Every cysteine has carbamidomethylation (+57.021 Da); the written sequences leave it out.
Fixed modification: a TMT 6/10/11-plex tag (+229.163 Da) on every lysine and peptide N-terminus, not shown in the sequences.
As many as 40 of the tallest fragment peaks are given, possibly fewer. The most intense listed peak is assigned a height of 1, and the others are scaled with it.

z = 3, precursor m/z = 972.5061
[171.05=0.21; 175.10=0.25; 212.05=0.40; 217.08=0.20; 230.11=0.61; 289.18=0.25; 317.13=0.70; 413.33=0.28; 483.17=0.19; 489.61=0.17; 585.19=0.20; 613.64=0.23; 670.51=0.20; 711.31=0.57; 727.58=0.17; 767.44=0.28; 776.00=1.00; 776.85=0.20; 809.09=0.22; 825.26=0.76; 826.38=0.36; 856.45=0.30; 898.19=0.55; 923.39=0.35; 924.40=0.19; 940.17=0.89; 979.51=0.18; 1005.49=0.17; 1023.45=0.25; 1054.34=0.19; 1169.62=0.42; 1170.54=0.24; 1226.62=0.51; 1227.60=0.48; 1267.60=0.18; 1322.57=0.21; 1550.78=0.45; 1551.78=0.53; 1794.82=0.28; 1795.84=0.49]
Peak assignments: y(12)(2+) at 776.00 | precursor-H3PO4(3+) at 940.17 | b(6)-H3PO4 or b(14)-H3PO4(2+) at 825.26 | b(1) at 317.13 | b(5)-H3PO4 at 711.31 | y(14)(2+) at 898.19 | y(12) iso1 at 1551.78 | y(9) at 1226.62 | y(9) iso1 at 1227.60 | y(12) at 1550.78 | y(8) at 1169.62 | b(6) at 923.39 | y(5) at 856.45 | y(14) at 1794.82 | b(6)-H3PO4(2+) at 413.33 | a(1) at 289.18 | y(1) at 175.10 | b(8)-H3PO4 at 1023.45 | y(8) iso1 at 1170.54 | y(9)(2+) at 613.64 | b(21)-H3PO4(2+) or y(10)-NH3 at 1322.57 | y(10)(2+) at 670.51 | y(8)(2+) at 585.19 | b(3)-H3PO4 at 483.17 | y(17)(2+) at 1054.34 | b(6) iso1 at 924.40 | b(10)-H3PO4 at 1267.60 | y(11)(2+) at 727.58
Peptide call: SPS(+79.97)LDNPTPFPNLGPSENPLKR
Chance of being right: 90%
Competing matches: S(+79.97)PSLDNPTPFPNLGPSENPLKR, probability 5%
PTMs: phosphorylation on S3
Chemical formula: C121[13C]8H206N31[15N]2O41P
Precursor mass error: -1.1 ppm
Matched intensity: 76%
Cleavages seen: 11 of 21
Source protein: Interferon regulatory factor 3 (IRF3, Q14653)
Position in protein: 173-194
Protein's organism: Homo sapiens
Observed mass: 2914.496 Da
Order not shown by the fragments: P2-D5, P7-T8, P9-F10, P15-E17, N18-K21

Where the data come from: The sample material stems from Homo sapiens. Conditions of this sample: material: liver biopsy; clinical group: chronic hepatitis C virus infection; treatment: before and after direct-acting antiviral therapy mixed in TMT plex. Data were collected on Orbitrap Fusion. Fragments were measured at unit resolution, so match them within 0.5 m/z.